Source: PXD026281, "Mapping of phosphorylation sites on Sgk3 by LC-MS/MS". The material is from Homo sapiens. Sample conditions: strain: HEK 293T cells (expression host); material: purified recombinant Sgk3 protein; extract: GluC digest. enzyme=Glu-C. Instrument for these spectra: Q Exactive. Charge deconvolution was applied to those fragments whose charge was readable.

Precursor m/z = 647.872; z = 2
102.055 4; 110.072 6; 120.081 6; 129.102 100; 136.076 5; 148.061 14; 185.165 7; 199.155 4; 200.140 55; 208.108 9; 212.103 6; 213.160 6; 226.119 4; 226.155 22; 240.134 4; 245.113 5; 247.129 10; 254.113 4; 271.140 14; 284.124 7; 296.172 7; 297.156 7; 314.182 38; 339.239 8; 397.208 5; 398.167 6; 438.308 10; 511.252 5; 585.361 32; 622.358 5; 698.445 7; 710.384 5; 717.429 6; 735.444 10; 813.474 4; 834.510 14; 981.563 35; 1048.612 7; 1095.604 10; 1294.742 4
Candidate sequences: {"AKNPADLPKLVE": "near certain, 99%"}
PTMs: none
Matched intensity: 62%
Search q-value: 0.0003
Protein: Elongation factor 2 (EEF2, P13639)
Protein positions: 511-522
Organism: Homo sapiens
Interpreted peaks: 102.055 (imm E), 148.061 (y1), 185.165 (internal-LV-CO), 200.140 (b2), 212.103 (internal-NP), 213.160 (internal-LV), 226.155 (internal-PK), 247.129 (y2), 284.124 (internal-PAD), 296.172 (b3-H2O), 297.156 (b3-NH3), 314.182 (b3), 339.239 (internal-LPK), 397.208 (internal-PADL), 398.167 (internal-NPAD), 438.308 (internal-PKLV), 585.361 (y5), 622.358 (internal-PADLPK), 698.445 (y6), 710.384 (b7), 813.474 (y7), 981.563 (y9), 1048.612 (b10), 1095.604 (y10), 1294.742 (prec)